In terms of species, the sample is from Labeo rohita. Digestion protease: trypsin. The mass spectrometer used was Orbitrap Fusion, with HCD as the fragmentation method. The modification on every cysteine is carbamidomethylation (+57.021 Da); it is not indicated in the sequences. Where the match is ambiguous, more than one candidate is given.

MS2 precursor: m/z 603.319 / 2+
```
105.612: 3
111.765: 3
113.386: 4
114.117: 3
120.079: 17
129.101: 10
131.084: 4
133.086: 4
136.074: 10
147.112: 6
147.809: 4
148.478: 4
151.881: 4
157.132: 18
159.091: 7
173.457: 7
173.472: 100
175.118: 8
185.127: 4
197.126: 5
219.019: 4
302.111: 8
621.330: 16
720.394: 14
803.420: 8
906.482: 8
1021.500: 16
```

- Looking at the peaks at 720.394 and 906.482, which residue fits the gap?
  Gap: 186.088 | Match: tryptophan (W) | Residue mass: 186.079

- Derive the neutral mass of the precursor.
  It is 1204.623 Da, since (m/z − 1.00728) × 2 gives that value.

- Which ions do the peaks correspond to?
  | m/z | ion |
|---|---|
| 175.118 | y1 +R |
| 621.330 | y5 |
| 720.394 | y6 +V |
| 906.482 | y7 +W |
| 1021.500 | y8 +D |
| 185.127 | b2 +AI |
| 157.132 | a2 |
| 120.079 | imm. F |
| 159.091 | imm. W |

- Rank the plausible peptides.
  {"AIDWVVFAER": "confident"}

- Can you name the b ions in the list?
  b2.

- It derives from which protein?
  ATP synthase subunit mitochondrial-like protein (ROHU_020031, A0A498LBS5), residues 45 to 54.

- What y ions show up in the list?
  y1, y5, y6, y7 and y8.